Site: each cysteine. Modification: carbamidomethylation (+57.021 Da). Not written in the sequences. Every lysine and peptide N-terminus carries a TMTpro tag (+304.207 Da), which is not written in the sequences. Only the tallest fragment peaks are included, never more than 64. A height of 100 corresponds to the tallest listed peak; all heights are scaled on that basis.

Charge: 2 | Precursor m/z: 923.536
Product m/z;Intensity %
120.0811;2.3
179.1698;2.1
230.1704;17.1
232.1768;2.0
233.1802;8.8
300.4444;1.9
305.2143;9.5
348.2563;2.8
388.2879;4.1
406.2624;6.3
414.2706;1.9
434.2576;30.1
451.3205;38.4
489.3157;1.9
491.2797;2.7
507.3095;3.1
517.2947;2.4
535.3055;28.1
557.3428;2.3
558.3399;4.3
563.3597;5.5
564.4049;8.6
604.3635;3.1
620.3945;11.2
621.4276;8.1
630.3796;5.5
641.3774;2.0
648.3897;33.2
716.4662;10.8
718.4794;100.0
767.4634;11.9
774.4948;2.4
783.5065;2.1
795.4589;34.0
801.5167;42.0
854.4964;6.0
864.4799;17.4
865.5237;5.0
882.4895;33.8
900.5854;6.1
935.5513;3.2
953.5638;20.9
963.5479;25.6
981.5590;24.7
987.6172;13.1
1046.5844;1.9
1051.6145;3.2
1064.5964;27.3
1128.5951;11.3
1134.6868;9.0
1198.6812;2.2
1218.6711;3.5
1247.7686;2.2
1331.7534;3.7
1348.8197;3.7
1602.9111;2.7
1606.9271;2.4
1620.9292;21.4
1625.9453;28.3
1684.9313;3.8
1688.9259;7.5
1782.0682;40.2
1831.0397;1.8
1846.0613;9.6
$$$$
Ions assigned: y1 +K = 451.3205, y2 +L = 564.4049, y3 +G = 621.4276, y4 +P = 718.4794, y7 +SVM[Oxidation] = 1051.6145, y8 +F = 1198.6812, b1 +E = 434.2576, b2 +T = 535.3055, b3 +L = 648.3897, b4 +F = 795.4589, b5 +S = 882.4895, b6 +V = 981.5590, b7 +M[Oxidation] = 1128.5951, y5-64 = 801.5167, y6-64 = 900.5854, y7-64 = 987.6172, y8-64 = 1134.6868, y9-64 = 1247.7686, y10-64 = 1348.8197, b2-18 = 517.2947, b3-18 = 630.3796, b5-18 = 864.4799, b6-18 = 963.5479, b7-64 = 1064.5964, b9-64 = 1218.6711, b10-64 = 1331.7534, a1 = 406.2624, a2 = 507.3095, a3 = 620.3945, a4 = 767.4634, a5 = 854.4964, a6 = 953.5638, precursor = 1846.0613, imm. F = 120.0811, tag ion = 305.2143
Interpretation: ETLFSVM[Oxidation]PGLK 99%
Monoisotopic mass: 1845.0567 Da
Explained intensity: 75%
Bond coverage: 10 of 10
Protein: Inter-alpha-trypsin inhibitor heavy chain H4 (ITIH4, Q14624)
Organism: Homo sapiens
Neutral mass: 1845.057 Da
Residues whose order the peaks leave open: none

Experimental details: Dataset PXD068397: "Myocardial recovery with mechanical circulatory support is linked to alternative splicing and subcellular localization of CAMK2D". Sample source (organism): Homo sapiens. Peptides were generated by digestion with trypsin. The spectra were recorded on Q Exactive HF-X. The software merged each recognised isotope cluster into one peak at charge 1.